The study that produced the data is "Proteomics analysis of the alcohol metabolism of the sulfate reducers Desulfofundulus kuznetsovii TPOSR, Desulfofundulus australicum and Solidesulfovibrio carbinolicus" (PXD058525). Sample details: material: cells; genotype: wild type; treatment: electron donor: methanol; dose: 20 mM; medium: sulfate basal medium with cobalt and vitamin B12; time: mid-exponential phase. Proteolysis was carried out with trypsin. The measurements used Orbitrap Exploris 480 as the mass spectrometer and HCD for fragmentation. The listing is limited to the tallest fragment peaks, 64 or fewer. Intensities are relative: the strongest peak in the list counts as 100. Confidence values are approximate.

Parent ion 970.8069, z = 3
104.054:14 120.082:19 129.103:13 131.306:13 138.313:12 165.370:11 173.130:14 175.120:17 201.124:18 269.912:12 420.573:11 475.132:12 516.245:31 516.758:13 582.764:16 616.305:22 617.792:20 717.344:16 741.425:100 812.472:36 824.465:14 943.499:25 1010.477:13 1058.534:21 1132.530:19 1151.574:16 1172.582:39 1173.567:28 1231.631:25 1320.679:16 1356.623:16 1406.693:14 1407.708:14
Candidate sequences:
- VTPYGRDELAEMAASFNDMAPQLVER (90%)
Chemical formula: C125H196N34O42S2
Calculated mass: 2909.3688 Da
Share of listed intensity explained: 54%
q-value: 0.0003
Neutral mass: 2909.399 Da
Peak labels: 741.425 is y6; 1172.582 is y10; 812.472 is y7; 943.499 is y8; 616.305 is b11++; 1058.534 is y9; 120.082 is imm F; 201.124 is b2; 175.120 is y1; 717.344 is b13++; 1407.708 is y12 13C; 173.130 is a2; 1406.693 is y12; 104.054 is imm M